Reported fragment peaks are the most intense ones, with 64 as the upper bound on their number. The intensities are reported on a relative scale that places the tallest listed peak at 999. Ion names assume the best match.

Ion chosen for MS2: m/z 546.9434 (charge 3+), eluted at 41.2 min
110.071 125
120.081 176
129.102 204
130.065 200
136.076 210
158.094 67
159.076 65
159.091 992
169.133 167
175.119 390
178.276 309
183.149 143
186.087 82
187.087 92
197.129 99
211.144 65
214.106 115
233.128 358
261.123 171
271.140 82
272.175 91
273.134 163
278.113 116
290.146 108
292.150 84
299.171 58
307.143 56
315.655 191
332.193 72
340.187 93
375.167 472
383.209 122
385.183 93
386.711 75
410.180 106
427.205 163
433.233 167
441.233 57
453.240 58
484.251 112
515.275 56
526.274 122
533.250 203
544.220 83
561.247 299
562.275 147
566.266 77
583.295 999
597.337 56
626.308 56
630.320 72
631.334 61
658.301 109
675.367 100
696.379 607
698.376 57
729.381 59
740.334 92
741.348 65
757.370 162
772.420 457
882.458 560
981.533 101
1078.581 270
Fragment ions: immonium H = 110.07 | immonium Y = 136.08 | y1-NH3 = 158.09 | immonium W = 159.09 | internal PV-CO = 169.13 | y1 = 175.12 | internal PV = 197.13 | y3(2+) = 214.11 | a2 = 233.13 | b2 = 261.12 | internal YN = 278.11 | y2 = 290.15 | y5(2+) = 292.15 | b3 = 375.17 | internal WPV = 383.21 | y3-NH3 = 410.18 | y3 = 427.21 | y4 = 526.27 | a4 = 533.25 | b4-NH3 = 544.22 | b4 = 561.25 | y5-NH3 = 566.27 | y5 = 583.30 | b5 = 658.30 | y6 = 696.38 | b6-NH3 = 740.33 | b6 = 757.37 | y7 = 882.46 | y8 = 981.53 | y9 = 1078.58
Best match: PYNWPVWLGVHDR [99%]
Theoretical neutral mass: 1637.8103 Da
Protein: C-type lectin domain family 11 member A (CLEC11A, Q9Y240)
Location: 233-245
Protein's organism: Homo sapiens
Observed mass: 1637.808 Da

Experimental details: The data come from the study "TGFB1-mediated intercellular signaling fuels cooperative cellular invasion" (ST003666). The origin of the sample is Homo sapiens. Sample conditions: material: conditioned medium; strain: follower subpopulation. The digestion used trypsin. Setup: Thermo Orbitrap Fusion Lumos Tribrid, HCD.